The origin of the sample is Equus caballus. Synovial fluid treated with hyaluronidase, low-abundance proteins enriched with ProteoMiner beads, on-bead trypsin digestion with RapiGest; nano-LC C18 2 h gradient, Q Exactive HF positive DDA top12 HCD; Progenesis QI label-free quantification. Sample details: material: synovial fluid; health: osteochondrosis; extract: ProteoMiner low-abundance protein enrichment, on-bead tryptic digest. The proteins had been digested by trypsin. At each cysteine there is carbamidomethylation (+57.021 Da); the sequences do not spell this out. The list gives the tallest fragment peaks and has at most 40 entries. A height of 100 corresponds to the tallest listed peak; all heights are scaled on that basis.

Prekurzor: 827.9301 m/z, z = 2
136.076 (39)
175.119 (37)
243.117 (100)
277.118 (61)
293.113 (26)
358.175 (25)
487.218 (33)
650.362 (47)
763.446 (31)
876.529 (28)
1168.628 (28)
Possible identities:
1. [-17.0265]-QVFEYELLSQFLR [99%]
Mods: cyclisation to pyroglutamate on the N-terminus
Monoisotopic mass: 1653.8403 Da
Matched intensity: 78%
Cleavages seen: 6 of 12
From protein: Myocilin (MYOC, F6QKR7)
Fragment matches: 175.119 y1 | 650.362 y5 | 763.446 y6 | 876.529 y7 | 1168.628 y9 | 358.175 b3 | 487.218 b4 | 277.118 int FE | 293.113 int EY | 136.076 imm. Y